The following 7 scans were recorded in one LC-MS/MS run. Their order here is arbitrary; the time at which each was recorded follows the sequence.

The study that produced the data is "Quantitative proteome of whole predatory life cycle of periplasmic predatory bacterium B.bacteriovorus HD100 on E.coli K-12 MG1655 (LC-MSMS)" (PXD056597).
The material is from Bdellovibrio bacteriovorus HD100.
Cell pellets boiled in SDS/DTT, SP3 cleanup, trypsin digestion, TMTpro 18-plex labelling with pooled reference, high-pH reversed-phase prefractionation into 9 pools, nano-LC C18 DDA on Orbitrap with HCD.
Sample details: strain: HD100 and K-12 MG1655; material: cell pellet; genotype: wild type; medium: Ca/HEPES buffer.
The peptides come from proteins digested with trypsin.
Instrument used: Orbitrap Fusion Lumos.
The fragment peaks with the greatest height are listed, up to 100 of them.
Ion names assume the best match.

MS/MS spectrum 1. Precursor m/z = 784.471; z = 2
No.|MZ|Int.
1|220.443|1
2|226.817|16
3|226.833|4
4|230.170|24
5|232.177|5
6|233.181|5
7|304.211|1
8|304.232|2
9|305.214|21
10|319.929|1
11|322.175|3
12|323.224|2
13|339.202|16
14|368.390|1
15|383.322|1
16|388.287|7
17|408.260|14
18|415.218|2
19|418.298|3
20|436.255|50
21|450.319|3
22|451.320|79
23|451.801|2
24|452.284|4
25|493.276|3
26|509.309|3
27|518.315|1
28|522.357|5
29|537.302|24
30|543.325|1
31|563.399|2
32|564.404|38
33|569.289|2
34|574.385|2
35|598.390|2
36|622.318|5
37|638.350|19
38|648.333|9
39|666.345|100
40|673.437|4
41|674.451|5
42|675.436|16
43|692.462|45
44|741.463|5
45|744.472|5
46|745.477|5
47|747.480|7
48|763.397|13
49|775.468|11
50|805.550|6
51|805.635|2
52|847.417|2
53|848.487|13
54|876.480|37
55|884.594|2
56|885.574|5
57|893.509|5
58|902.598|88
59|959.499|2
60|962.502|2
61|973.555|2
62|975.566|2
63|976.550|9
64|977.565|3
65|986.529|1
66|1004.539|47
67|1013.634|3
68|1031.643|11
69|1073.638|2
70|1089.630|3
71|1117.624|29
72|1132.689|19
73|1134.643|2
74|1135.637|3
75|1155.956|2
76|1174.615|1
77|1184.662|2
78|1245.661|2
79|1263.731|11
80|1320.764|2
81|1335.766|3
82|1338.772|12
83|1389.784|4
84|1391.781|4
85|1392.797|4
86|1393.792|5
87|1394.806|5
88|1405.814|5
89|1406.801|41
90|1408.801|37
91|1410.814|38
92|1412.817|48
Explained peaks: 305.214 = intact tag, 339.202 = internal PIQ, 408.260 = a1, 436.255 = b1, 451.320 = y1, 451.801 = y5^2, 452.284 = internal PIQI, 509.309 = a2, 537.302 = b2, 564.404 = y2, 638.350 = a3, 648.333 = b3-18, 666.345 = b3, 674.451 = y3-18, 675.436 = y3-17, 692.462 = y3, 763.397 = b4, 775.468 = precursor-18^2, 805.550 = y4, 848.487 = a5, 876.480 = b5, 885.574 = y5-17, 902.598 = y5, 976.550 = a6, 986.529 = b6-18, 1004.539 = b6, 1013.634 = y6-18, 1031.643 = y6, 1089.630 = a7, 1117.624 = b7, 1132.689 = y7
Candidate sequences: {"[TMTpro]-MTEPIQIK[TMTpro]": "99%"}
RT: 66.8 min

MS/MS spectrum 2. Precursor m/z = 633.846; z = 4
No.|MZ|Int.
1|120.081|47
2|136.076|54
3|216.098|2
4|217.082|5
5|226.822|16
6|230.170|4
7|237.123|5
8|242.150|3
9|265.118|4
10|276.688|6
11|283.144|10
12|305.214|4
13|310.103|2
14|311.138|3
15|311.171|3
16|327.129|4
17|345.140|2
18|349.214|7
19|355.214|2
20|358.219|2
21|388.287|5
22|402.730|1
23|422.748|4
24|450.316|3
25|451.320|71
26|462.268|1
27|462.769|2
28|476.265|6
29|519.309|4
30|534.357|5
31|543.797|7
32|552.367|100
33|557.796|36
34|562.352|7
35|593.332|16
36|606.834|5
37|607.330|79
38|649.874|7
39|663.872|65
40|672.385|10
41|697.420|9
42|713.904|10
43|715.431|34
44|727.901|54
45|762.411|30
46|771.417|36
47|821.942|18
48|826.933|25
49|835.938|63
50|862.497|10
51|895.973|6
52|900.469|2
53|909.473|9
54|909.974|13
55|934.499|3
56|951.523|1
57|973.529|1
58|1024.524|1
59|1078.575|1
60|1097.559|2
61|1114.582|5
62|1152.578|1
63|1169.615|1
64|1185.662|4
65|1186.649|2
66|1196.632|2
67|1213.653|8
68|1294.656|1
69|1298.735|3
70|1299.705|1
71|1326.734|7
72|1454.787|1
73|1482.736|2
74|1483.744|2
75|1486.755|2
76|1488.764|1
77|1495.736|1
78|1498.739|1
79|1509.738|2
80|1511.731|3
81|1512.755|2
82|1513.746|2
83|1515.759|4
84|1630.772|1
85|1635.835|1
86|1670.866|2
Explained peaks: 120.081 = Imm-F, 136.076 = Imm-Y, 216.098 = internal QS, 217.082 = internal SE, 237.123 = internal YT-28, 242.150 = internal LQ, 265.118 = internal YT, 276.688 = y2^2, 283.144 = internal FY-28, 305.214 = intact tag, 311.138 = internal FY, 327.129 = internal QSE-18, 345.140 = internal QSE, 349.214 = y3-18^2, 358.219 = y3^2, 402.730 = b4^2, 422.748 = y4-18^2, 451.320 = y1, 476.265 = b5^2, 519.309 = b2, 534.357 = y2-18, 552.367 = y2, 557.796 = b6^2, 607.330 = b7^2, 663.872 = b8^2, 697.420 = y3-18, 715.431 = y3, 727.901 = b9^2, 762.411 = b10-18^2, 771.417 = b10^2, 826.933 = b11-18^2, 835.938 = b11^2, 862.497 = y4, 900.469 = b12-18^2, 909.473 = b12^2, 909.974 = b12^2 isotope, 934.499 = b5-17, 951.523 = b5, 973.529 = y5-18, 1078.575 = y6, 1097.559 = b6-17, 1114.582 = b6, 1185.662 = a7, 1196.632 = b7-17, 1213.653 = b7, 1298.735 = a8, 1326.734 = b8, 1454.787 = b9, 1670.866 = b11
Candidate sequences: {"[TMTpro]-VDREFYVLQSEFYTK[TMTpro]": "99%"}
RT: 84.1 min

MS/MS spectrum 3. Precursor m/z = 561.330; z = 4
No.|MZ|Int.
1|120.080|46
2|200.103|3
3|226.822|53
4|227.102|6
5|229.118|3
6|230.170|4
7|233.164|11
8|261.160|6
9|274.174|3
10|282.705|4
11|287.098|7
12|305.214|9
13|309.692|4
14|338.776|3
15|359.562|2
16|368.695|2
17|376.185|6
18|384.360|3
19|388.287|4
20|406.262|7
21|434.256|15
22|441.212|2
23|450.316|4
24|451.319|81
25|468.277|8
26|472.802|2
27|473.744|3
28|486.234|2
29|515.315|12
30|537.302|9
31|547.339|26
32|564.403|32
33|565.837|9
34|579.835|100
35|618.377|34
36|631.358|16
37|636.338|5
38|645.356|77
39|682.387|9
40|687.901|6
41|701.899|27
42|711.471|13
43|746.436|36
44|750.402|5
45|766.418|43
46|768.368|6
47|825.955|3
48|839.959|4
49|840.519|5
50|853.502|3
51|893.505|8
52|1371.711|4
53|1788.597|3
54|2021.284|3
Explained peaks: 120.080 = Imm-F, 233.164 = internal FL-28, 261.160 = internal FL, 282.705 = y2^2, 305.214 = intact tag, 451.319 = y1, 468.277 = b1, 515.315 = b3^2, 564.403 = y2, 579.835 = b4^2, 645.356 = b5^2, 701.899 = b6^2, 711.471 = y3, 766.418 = b7^2, 839.959 = b8^2, 840.519 = y4
Candidate sequences: {"[TMTpro]-YEK[TMTpro]EMIEFLK[TMTpro]": "99%"}
RT: 83.4 min

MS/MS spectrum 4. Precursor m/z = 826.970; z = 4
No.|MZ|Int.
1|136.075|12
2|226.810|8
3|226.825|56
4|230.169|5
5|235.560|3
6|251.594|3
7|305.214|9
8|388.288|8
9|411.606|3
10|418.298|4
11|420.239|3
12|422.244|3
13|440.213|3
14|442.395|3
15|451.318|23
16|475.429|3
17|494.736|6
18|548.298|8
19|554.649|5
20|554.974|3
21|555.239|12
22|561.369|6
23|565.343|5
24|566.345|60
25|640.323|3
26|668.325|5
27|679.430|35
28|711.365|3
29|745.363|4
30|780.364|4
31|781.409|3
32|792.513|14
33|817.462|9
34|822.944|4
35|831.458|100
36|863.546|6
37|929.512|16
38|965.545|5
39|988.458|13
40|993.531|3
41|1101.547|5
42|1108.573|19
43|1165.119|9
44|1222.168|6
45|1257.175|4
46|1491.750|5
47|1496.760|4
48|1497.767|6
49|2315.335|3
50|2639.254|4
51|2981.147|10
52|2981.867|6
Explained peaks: 136.075 = Imm-Y, 305.214 = intact tag, 420.239 = b1, 440.213 = internal PVAGD, 451.318 = y1, 548.298 = b3, 555.239 = internal PVAGDD, 561.369 = internal QK[TMTpro], 566.345 = y2, 679.430 = y3, 711.365 = b4, 792.513 = y4, 822.944 = b9-17^2, 831.458 = b9^2, 863.546 = y5, 929.512 = b11^2, 988.458 = b6, 1101.547 = b7, 1108.573 = b15^2, 1165.119 = b16^2, 1257.175 = b18^2
Candidate sequences: {"[TMTpro]-DGAYNYLQK[TMTpro]PVAGDDLLALIDK[TMTpro]": "99%"}
RT: 89.1 min

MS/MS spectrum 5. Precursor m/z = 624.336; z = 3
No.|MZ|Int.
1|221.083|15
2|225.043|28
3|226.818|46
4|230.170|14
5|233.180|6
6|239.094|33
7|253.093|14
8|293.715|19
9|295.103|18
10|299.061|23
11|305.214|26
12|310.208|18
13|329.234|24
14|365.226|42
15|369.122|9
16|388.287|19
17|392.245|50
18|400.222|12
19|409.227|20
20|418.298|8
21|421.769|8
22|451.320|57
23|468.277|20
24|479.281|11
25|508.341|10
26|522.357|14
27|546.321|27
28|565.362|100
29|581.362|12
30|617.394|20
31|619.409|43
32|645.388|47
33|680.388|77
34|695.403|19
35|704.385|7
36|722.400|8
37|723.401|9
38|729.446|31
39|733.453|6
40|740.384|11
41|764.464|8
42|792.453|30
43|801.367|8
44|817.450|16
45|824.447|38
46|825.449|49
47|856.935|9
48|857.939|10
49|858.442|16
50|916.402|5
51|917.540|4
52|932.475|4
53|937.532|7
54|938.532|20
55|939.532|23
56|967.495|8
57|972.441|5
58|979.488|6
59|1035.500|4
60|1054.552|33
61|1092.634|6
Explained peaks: 253.093 = internal DH, 305.214 = intact tag, 392.245 = b1, 400.222 = y5-18^2, 409.227 = y5^2, 451.320 = y1, 508.341 = y2, 546.321 = b3, 565.362 = y3, 617.394 = a4, 645.388 = b4, 680.388 = y4, 740.384 = y11^2, 764.464 = a5, 792.453 = b5, 817.450 = y5, 932.475 = y6, 939.532 = b6, 1054.552 = b7
Candidate sequences: {"[TMTpro]-SPGVFFDHDGGK[TMTpro]": "99%"}
Likely also present: [TMTpro]-YINELQANPAK[TMTpro] (3+, m/z 623.70): 522.357 = y2, 581.362 = b2, 619.409 = y3, 695.403 = b3, 733.453 = y4, 824.447 = b4, 937.532 = b5
RT: 62.3 min

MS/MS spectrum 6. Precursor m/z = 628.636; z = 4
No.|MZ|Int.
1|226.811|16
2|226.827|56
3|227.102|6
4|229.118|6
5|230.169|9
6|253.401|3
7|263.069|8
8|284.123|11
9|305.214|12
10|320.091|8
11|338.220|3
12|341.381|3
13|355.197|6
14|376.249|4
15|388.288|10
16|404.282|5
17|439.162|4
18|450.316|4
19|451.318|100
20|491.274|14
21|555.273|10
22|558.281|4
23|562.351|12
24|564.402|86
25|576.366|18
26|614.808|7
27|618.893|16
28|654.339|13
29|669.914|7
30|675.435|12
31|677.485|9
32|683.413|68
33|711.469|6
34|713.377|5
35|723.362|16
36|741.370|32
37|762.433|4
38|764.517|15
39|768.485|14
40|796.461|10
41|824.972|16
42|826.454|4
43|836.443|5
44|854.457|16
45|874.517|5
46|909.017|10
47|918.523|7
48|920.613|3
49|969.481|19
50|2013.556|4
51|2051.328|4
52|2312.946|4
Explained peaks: 227.102 = internal EP, 229.118 = internal VE, 284.123 = internal PEG, 305.214 = intact tag, 404.282 = b1, 451.318 = y1, 562.351 = internal EK[TMTpro], 564.402 = y2, 576.366 = b3, 618.893 = b6^2, 675.435 = b4, 677.485 = y3, 683.413 = b7^2, 764.517 = y4, 796.461 = b9^2, 824.972 = b10^2, 909.017 = b12-18^2, 920.613 = y6
Candidate sequences: {"[TMTpro]-VTAVEK[TMTpro]EPEGVSLLK[TMTpro]": "99%"}
Likely also present: [TMTpro]-ADYSIDM[Oxidation]GFIK[TMTpro] (3+, m/z 628.67): 491.274 = b2, 654.339 = b3, 711.469 = y3, 741.370 = b4, 854.457 = b5, 969.481 = b6
RT: 71.8 min

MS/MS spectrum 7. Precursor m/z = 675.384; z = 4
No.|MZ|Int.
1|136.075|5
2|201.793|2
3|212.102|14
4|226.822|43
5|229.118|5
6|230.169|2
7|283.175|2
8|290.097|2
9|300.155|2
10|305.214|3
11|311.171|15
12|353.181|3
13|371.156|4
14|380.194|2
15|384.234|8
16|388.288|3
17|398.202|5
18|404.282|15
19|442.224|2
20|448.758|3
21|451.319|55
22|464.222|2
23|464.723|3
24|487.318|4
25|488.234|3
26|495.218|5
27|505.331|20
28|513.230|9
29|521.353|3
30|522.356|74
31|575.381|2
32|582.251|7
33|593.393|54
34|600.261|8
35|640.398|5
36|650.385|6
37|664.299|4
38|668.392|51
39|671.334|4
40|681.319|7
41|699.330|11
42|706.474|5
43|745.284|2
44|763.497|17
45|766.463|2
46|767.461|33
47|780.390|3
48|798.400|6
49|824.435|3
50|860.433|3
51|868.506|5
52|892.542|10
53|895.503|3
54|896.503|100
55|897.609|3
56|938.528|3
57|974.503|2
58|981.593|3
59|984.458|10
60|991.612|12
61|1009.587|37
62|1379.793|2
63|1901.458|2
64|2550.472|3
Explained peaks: 136.075 = Imm-Y, 212.102 = internal PN, 229.118 = internal VE, 290.097 = internal SDS, 300.155 = internal EGL, 305.214 = intact tag, 311.171 = internal PNV, 398.202 = internal PNVS, 404.282 = b1, 451.319 = y1, 487.318 = b2-18, 505.331 = b2, 513.230 = internal PNVSD, 522.356 = y2, 575.381 = y3-18, 593.393 = y3, 600.261 = internal PNVSDS, 640.398 = a3, 650.385 = b3-18, 668.392 = b3, 706.474 = y4, 763.497 = y5, 767.461 = b4, 868.506 = a5, 892.542 = y6, 896.503 = b5, 981.593 = a6, 991.612 = y7, 1009.587 = b6
Candidate sequences: {"[TMTpro]-VTYVEIPNVSDSVVEGLAAK[TMTpro]": "99%"}
RT: 87.0 min